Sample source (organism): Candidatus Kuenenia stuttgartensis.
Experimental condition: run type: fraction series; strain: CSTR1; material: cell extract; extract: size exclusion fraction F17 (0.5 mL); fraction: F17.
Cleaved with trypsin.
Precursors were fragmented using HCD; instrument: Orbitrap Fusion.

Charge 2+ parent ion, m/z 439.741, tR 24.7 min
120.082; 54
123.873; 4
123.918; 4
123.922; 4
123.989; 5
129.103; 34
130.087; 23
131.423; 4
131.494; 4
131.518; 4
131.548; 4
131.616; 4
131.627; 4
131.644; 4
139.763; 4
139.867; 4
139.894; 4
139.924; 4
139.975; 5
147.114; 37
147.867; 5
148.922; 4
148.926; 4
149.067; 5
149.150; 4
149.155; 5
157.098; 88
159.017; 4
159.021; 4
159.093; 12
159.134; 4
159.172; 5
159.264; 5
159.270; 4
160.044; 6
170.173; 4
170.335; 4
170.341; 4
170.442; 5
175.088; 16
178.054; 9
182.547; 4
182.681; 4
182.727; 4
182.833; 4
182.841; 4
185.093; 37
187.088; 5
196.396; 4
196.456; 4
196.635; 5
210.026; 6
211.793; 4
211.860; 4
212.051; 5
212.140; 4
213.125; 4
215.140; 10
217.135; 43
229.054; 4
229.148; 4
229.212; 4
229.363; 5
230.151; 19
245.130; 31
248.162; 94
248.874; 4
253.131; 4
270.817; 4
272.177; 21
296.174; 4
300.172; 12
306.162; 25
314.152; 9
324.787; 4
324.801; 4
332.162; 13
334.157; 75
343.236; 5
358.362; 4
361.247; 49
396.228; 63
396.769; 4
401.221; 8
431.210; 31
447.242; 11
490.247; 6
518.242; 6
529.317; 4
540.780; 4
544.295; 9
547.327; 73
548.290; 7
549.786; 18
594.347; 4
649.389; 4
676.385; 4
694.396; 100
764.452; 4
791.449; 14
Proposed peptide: SPFWITK - confident, 99%
Mods: none | Formula: C44H63N9O10 | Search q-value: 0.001 | Measured neutral mass: 877.467 Da | Residues the ladder does not order: none
Fragment matches: y1 = 147.114 | y2 = 248.162 | y3 = 361.247 | y4 = 547.327 | y5 = 694.396 | y6 = 791.449 | y6^2 = 396.228 | b2 = 185.093 | b3 = 332.162 | b4 = 518.242 | y1-H2O = 129.103 | y1-NH3 = 130.087 | y2-H2O = 230.151 | y3-H2O = 343.236 | y4-H2O = 529.317 | y5-H2O = 676.385 | b3-H2O = 314.152 | a2 = 157.098 | a4 = 490.247 | IT internal = 215.140 | PF-CO internal = 217.135 | PF internal = 245.130 | WI-CO internal = 272.177 | WI internal = 300.172 | FW-CO internal = 306.162 | FW internal = 334.157 | WIT internal = 401.221 | PFW internal = 431.210 | FWI internal = 447.242 | PFWI internal = 544.295 | FWIT internal = 548.290 | imm F = 120.082 | imm W = 159.093